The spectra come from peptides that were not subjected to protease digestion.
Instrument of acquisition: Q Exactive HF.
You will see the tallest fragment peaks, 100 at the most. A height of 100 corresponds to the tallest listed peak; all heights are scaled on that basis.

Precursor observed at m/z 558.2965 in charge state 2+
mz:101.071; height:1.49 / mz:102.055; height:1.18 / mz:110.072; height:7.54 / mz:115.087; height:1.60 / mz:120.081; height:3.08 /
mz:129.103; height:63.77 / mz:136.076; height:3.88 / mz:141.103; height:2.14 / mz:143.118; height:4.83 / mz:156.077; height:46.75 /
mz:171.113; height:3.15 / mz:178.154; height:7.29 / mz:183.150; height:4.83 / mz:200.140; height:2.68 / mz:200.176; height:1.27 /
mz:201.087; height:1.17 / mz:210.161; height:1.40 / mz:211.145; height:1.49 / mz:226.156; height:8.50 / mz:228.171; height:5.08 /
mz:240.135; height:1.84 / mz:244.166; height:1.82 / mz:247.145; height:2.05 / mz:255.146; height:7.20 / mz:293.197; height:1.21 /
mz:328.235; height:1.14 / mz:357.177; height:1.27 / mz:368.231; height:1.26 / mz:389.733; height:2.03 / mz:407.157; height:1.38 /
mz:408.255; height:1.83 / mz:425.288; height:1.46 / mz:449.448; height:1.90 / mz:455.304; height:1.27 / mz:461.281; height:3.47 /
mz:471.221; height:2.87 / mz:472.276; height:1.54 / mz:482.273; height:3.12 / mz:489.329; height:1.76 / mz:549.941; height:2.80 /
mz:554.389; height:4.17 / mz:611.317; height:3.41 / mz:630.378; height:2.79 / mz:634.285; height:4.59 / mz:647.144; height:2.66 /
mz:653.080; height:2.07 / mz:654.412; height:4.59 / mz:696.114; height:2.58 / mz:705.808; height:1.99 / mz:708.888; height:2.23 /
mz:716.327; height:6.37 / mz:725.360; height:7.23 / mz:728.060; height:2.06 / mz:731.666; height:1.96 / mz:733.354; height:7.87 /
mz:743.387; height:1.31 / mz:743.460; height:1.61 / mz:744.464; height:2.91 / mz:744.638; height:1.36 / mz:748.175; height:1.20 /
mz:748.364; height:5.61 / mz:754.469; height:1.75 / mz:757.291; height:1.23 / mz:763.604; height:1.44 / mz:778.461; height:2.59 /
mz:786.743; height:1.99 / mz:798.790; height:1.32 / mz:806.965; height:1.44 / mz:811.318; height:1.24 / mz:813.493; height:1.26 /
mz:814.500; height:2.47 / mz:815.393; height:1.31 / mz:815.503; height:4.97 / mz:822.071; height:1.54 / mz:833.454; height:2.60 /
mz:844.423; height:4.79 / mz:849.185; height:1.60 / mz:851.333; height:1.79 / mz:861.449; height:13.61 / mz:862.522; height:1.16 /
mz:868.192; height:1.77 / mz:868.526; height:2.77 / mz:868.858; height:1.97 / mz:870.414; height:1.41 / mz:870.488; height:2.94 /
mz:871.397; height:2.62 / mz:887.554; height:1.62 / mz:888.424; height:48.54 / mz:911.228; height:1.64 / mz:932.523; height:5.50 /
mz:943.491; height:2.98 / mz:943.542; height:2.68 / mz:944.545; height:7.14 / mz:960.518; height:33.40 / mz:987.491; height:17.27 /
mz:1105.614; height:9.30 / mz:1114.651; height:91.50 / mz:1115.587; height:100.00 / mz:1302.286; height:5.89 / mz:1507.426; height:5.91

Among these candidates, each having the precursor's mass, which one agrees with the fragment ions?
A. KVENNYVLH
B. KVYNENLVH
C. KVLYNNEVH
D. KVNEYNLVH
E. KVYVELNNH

B, that is, KVYNENLVH. b and y ions matched to peaks: 7 for A, 12 for B, 7 for C, 10 for D and 6 for E.

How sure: high, 99%
Fragment assignments: 102.055 immonium E, 110.072 immonium H, 136.076 immonium Y, 156.077 y1, 200.176 a2, 210.161 b2-H2O, 211.145 b2-NH3, 228.171 b2, 255.146 y2, 357.177 int(ENL), 368.231 y3, 407.157 int(YNE), 471.221 int(NENL), 482.273 y4, 611.317 y5, 725.360 y6, 748.364 b6, 833.454 a7, 844.423 b7-NH3, 861.449 b7, 870.414 y7-H2O, 871.397 y7-NH3, 888.424 y7, 932.523 a8, 943.491 b8-NH3, 960.518 b8, 987.491 y8, 1115.587 p